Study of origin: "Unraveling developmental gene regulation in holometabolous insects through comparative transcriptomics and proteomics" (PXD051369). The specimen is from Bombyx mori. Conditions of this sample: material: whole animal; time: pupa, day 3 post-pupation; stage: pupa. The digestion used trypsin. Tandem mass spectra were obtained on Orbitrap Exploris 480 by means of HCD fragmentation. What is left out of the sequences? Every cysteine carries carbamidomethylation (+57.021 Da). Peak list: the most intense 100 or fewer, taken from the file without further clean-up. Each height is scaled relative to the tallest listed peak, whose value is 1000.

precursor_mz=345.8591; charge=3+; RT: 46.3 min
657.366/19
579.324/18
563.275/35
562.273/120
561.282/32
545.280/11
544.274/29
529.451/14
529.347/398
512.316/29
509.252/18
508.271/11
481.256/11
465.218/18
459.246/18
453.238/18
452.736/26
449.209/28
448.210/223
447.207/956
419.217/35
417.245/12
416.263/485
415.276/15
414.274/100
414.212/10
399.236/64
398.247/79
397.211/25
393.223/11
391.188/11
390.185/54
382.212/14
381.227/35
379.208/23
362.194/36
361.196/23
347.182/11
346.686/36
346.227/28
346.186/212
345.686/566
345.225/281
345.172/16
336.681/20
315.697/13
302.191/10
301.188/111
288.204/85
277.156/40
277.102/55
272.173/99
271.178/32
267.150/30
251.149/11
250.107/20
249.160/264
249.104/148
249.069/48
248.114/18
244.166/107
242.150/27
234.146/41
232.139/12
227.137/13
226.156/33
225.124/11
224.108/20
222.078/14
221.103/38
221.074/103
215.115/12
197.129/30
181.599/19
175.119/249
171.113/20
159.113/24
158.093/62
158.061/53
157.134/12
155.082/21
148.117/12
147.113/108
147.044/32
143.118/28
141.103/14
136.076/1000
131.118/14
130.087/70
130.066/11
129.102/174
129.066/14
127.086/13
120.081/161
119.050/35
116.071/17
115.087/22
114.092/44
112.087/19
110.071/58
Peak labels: imm(H) (110.071); imm(F) (120.081); y1-H2O (129.102); y1-NH3 (130.087); imm(Y) (136.076); y1 (147.113); y1 iso1 (148.117); b2-NH3 (225.124); y2 (234.146); b2 (242.150); b3-H2O (361.196); b3 (379.208); y3 (397.211); y7-H2O^2+ (452.736); y7-H2O^2+ iso1 (453.238); y4 (544.274); y4 iso1 (545.280); internal HLFY (561.282); y5 (657.366)
Sequence: IQHLFYSK (confidence 0.99)
Modifications: none
Chemical formula: C50H74N12O12
Calculated monoisotopic mass: 1034.5549 Da
Precursor error: +0.5 ppm
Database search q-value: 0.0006
Precursor neutral mass: 1034.555 Da
Residues whose order the peaks leave open: I1-Q2